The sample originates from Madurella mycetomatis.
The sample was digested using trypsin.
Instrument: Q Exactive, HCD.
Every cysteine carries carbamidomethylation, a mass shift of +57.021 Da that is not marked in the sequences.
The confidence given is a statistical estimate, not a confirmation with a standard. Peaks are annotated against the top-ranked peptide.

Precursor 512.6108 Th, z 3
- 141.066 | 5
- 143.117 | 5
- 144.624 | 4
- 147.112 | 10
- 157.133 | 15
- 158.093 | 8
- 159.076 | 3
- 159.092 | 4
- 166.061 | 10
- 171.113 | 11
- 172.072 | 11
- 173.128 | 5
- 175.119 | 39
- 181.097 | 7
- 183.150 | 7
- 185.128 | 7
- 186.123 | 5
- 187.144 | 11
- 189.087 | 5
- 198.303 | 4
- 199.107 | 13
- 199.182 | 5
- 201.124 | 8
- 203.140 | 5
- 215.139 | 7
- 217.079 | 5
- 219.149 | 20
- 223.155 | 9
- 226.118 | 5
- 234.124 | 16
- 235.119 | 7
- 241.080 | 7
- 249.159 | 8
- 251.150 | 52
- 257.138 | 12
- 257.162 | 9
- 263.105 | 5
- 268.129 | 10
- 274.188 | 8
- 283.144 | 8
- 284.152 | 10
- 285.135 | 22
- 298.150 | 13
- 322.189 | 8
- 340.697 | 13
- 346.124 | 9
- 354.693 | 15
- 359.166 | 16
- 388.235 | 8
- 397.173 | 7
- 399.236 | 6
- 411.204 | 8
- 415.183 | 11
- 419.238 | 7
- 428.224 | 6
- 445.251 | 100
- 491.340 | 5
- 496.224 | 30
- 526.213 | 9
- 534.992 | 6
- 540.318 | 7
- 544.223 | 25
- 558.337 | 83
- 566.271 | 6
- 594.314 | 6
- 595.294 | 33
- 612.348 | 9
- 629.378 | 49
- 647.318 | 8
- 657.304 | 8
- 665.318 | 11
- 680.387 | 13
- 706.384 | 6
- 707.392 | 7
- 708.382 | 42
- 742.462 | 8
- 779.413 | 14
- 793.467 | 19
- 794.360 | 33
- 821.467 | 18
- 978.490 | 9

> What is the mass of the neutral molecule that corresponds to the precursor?
Mass (neutral) 1534.811 Da, computed as (m/z − 1.00728) × 3.

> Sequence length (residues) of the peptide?
14 residues.

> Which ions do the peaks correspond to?
175.12 = y1 +R; 274.19 = y2 +V; 388.24 = y3 +N; 445.25 = y4 +G; 558.34 = y5 +I; 629.38 = y6 +A; 742.46 = y7 +L; 251.15 = b2 +LH; 665.32 = b6; 794.36 = b7 +E; 978.49 = b9 +LA; 158.09 = y1-NH3; 257.16 = y2-NH3; 428.22 = y4-NH3; 612.35 = y6-NH3; 647.32 = b6-H2O; 223.16 = a2; 143.12 = int IG-CO; 157.13 = int LA-CO; 171.11 = int IG; 172.07 = int GN; 181.10 = int PT-H2O; 185.13 = int LA; 189.09 = int TS; 199.11 = int PT; 235.12 = int HP; 346.12 = int SEE; 415.18 = int PTSE; 544.22 = int PTSEE

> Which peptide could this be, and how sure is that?
LHPTSEELAIGNVR, very strong

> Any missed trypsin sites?
No missed cleavages.

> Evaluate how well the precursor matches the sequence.
Computed m/z 512.6107, giving +0.1 ppm error.

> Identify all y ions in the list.
y1, y2, y3, y4, y5, y6 and y7.